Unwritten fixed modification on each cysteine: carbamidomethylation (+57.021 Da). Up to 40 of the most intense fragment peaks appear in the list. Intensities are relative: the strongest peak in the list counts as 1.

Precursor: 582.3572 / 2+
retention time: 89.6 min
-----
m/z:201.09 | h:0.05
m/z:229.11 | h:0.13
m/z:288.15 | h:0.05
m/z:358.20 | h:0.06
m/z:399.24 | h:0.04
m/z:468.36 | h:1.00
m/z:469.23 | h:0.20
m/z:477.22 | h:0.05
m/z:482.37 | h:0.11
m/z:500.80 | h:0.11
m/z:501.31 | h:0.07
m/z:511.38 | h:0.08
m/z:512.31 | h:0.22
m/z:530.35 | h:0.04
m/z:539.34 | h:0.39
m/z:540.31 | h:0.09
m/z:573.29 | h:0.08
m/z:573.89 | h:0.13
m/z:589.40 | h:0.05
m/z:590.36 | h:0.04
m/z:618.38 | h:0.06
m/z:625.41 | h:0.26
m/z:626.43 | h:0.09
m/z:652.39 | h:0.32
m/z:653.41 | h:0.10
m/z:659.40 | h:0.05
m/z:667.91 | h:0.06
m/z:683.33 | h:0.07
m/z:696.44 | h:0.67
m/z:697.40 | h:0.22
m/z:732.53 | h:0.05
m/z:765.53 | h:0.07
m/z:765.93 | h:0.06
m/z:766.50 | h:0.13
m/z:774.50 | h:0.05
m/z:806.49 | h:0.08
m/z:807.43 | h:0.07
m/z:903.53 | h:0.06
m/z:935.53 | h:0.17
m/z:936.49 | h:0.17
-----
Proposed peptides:
- LGDLLLAPPVR [0.90]
PTMs: none; Molecular formula: C54H94N14O14; Calculated monoisotopic mass: 1162.7074 Da; Cleavages seen: 4 of 10; Taxon: Prymnesium parvum; Measured neutral mass: 1162.700 Da
Peak labels: y4 468.36, b7 696.44, y5 539.34, y6 652.39, b6 625.41, b5 512.31, b7 M+1 697.40, y4 M+1 469.23, y6 M+1 653.41, b6 M+1 626.43, y5 M+1 540.31, parent-H2O²⁺ 573.29, b4 399.24

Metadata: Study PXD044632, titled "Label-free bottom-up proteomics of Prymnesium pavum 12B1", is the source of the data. This one is from Prymnesium parvum. Recorded for this sample: strain: 12B1; material: lyophilized cell pellet; extract: tryptic peptides (urea/SDS lysate). Proteolysis: trypsin. The peptide ions were fragmented by CID; the mass spectrometer was Orbitrap Fusion. Fragment m/z values are accurate only to about 0.5.